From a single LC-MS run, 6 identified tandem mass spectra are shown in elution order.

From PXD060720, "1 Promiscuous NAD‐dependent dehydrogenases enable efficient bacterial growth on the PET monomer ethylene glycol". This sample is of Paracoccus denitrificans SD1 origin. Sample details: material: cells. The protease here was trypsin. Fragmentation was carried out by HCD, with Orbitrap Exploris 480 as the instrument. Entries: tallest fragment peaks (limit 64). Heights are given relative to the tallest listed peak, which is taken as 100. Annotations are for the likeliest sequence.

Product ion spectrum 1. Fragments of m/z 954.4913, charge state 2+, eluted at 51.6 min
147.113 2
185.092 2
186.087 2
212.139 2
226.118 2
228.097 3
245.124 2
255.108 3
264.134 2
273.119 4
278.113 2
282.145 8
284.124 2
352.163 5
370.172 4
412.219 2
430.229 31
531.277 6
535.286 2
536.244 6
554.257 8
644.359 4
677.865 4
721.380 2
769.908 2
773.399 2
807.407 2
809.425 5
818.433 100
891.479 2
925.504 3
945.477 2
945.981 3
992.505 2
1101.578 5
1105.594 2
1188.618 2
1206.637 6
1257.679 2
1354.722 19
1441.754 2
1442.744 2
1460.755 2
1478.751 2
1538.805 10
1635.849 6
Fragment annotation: y1 = 147.113, y4 = 430.229, y5 = 531.277, y6 = 644.359, y7 = 773.399, y10 = 1101.578, y12 = 1257.679, y13 = 1354.722, y13++ = 677.865, y14 = 1441.754, y14++ = 721.380, y15 = 1538.805, y15++ = 769.908, y16 = 1635.849, y16++ = 818.433, b3 = 186.087, b4 = 273.119, b5 = 370.172, b7 = 554.257, b10 = 807.407, b16 = 1478.751, y4-H2O = 412.219, y16-H2O++ = 809.425, b4-H2O = 255.108, b5-H2O = 352.163, b7-H2O = 536.244, a4 = 245.124, precursor-H2O++ = 945.477, precursor-NH3++ = 945.981, SP internal = 185.092, SPP-H2O internal = 264.134, SPP internal = 282.145, PGE internal = 284.124, PPSPGV internal = 535.286
Proposed peptide: GAGSPPSPGVTNLELTPGEK
Certainty: 0.99
Next best: none

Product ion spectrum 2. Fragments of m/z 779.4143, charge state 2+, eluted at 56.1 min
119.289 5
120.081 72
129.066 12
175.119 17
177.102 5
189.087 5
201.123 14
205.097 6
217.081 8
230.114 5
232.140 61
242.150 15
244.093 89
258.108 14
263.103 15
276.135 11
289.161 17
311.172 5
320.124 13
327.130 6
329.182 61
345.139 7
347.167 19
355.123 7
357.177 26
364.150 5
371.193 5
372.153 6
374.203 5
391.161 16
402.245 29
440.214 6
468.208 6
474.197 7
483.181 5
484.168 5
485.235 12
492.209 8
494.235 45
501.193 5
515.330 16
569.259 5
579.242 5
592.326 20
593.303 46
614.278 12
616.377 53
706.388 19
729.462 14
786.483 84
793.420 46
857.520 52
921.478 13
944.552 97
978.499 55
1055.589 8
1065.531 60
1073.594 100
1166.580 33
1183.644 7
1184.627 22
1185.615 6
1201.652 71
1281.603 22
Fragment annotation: y1 = 175.119, y2 = 289.161, y3 = 402.245, y4 = 515.330, y5 = 616.377, y6 = 729.462, y7 = 786.483, y8 = 857.520, y9 = 944.552, y10 = 1073.594, y11 = 1201.652, b2 = 129.066, b3 = 244.093, b4 = 357.177, b5 = 485.235, b6 = 614.278, y10-H2O = 1055.589, y11-H2O = 1183.644, y11-NH3 = 1184.627, y11-H2O++ = 592.326, b5-NH3 = 468.208, a4 = 329.182, ES-CO internal = 189.087, ES internal = 217.081, QE-CO internal = 230.114, IQ internal = 242.150, QE internal = 258.108, QES-H2O internal = 327.130, QES internal = 345.139, IQE internal = 371.193
Proposed peptide: AGDIQESAGITILNR
Certainty: 0.99
Next best: none
Likely also present: AGFDTSGQSIVFDGR/2 at m/z 778.87, with y2 = 232.140, b3 = 276.135, y3 = 347.167, b4 = 391.161, b5 = 492.209, y4 = 494.235, b6 = 579.242, y5 = 593.303, y6 = 706.388, y7 = 793.420, y8 = 921.478, y9 = 978.499, y10 = 1065.531, y11 = 1166.580, y12 = 1281.603

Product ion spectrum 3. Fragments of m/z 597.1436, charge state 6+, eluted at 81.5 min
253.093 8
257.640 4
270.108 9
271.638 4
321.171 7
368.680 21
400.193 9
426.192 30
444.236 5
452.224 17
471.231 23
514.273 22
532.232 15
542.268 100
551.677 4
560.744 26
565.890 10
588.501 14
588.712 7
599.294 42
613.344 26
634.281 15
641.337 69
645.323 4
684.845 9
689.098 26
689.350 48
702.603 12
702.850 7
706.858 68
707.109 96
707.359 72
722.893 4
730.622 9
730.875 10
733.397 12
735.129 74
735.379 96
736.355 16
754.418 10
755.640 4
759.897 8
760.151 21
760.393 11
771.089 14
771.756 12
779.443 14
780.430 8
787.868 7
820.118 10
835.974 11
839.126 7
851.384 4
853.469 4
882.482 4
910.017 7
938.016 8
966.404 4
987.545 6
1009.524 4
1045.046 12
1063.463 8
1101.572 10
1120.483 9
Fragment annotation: y3 = 452.224, y4 = 599.294, y5 = 736.355, y5++ = 368.680, y6 = 851.384, y6++ = 426.192, y7 = 966.404, y8 = 1063.463, y8++ = 532.232, y9 = 1120.483, y9++ = 560.744, y10++ = 634.281, b4 = 400.193, b5 = 471.231, b6 = 542.268, b6++ = 271.638, b7 = 641.337, b7++ = 321.171, b8 = 754.418, b13+++ = 444.236, b21+++ = 733.397, b22+++ = 771.089, b23+++ = 820.118, b24+++ = 839.126, a6 = 514.273, a7 = 613.344, GPD internal = 270.108
Proposed peptide: GRGEAAVLAHRPDAMILRPSVIFGPDDHFYNR
Certainty: 0.90
Next best: none

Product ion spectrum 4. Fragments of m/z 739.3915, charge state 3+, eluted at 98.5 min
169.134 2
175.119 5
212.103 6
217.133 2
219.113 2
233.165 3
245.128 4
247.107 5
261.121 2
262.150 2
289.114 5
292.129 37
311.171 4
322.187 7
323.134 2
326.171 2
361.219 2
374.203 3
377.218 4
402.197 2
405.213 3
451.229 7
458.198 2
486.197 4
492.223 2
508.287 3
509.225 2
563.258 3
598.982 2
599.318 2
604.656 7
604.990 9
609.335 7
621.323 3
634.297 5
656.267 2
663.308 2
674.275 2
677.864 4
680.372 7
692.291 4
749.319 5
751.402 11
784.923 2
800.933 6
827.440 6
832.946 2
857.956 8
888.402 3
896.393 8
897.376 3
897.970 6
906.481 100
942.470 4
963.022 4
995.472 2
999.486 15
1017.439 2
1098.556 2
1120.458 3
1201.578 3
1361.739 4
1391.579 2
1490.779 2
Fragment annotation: y1 = 175.119, y2 = 322.187, y3 = 451.229, y5 = 663.308, y10++ = 621.323, y11++ = 677.864, y12++ = 751.402, y13++ = 800.933, y14++ = 857.956, y15++ = 906.481, y16++ = 963.022, b3 = 292.129, b4 = 405.213, y15-NH3++ = 897.970, a4 = 377.218, PN internal = 212.103, PNV internal = 311.171
Proposed peptide: SGFIPNVFLTLAHRPDEFR
Certainty: 0.99
Next best: none

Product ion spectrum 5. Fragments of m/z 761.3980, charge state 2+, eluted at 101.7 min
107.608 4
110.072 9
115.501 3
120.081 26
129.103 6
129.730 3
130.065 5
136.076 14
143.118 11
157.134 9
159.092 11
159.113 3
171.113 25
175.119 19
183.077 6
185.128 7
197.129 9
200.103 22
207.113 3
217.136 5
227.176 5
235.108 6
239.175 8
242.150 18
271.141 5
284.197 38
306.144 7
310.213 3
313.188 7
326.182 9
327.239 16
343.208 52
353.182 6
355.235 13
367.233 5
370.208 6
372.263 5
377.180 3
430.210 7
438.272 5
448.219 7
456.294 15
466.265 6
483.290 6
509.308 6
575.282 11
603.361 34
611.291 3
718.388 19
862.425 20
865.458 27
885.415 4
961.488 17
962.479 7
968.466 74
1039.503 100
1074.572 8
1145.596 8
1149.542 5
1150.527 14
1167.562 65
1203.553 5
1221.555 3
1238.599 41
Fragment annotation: y1 = 175.119, y3 = 343.208, y4 = 456.294, y5 = 603.361, y6 = 718.388, y7 = 865.458, y8 = 968.466, y9 = 1039.503, y10 = 1167.562, y11 = 1238.599, b2 = 171.113, b3 = 284.197, b4 = 355.235, b5 = 483.290, y3-NH3 = 326.182, y10-H2O = 1149.542, y10-NH3 = 1150.527, y10-H2O++ = 575.282, y11-NH3++ = 611.291, b5-NH3 = 466.265, a2 = 143.118, a4 = 327.239, LA-CO internal = 157.134, LA internal = 185.128, AQ internal = 200.103, GLA internal = 242.150, AQA internal = 271.141, LAQ internal = 313.188, GLAQ internal = 370.208, imm F = 120.081
Proposed peptide: LGLAQACFDFLPAR
Certainty: 0.90
Next best: none
Likely also present: SFAAAIVGAEWIMR/2 at m/z 761.40, with b2 = 235.108, b3 = 306.144, b4 = 377.180, b5 = 448.219, y7 = 862.425, y8 = 961.488, y9 = 1074.572

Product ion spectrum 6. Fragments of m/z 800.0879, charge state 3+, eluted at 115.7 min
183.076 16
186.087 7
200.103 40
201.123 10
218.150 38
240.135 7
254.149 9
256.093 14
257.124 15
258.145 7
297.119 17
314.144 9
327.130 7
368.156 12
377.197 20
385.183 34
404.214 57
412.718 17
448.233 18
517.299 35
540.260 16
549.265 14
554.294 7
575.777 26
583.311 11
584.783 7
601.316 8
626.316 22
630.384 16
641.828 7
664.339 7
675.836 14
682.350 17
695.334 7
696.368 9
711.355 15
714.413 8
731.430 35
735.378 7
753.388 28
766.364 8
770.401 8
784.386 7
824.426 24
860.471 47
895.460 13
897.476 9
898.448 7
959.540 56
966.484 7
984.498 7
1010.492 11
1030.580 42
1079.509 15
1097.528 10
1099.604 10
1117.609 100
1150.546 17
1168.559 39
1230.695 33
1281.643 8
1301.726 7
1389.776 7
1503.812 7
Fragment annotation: y2 = 218.150, y4 = 404.214, y5 = 517.299, y6 = 630.384, y7 = 731.430, y8 = 860.471, y9 = 959.540, y10 = 1030.580, y11 = 1117.609, y12 = 1230.695, y13 = 1301.726, b2 = 200.103, b3 = 257.124, b4 = 314.144, b5 = 385.183, b8 = 682.350, b9 = 753.388, b10 = 824.426, b11 = 895.460, b12 = 1010.492, b13 = 1097.528, b14 = 1168.559, b15 = 1281.643, y2-NH3 = 201.123, y11-H2O = 1099.604, b2-NH3 = 183.076, b4-NH3 = 297.119, b5-NH3 = 368.156, b8-H2O = 664.339, b9-H2O = 735.378, b13-H2O = 1079.509, b14-H2O = 1150.546, QG internal = 186.087, EK-H2O internal = 240.135, EK internal = 258.145
Proposed peptide: AQGGAPSLAAADSAISAVETLIGEKA
Certainty: 0.99
Next best: none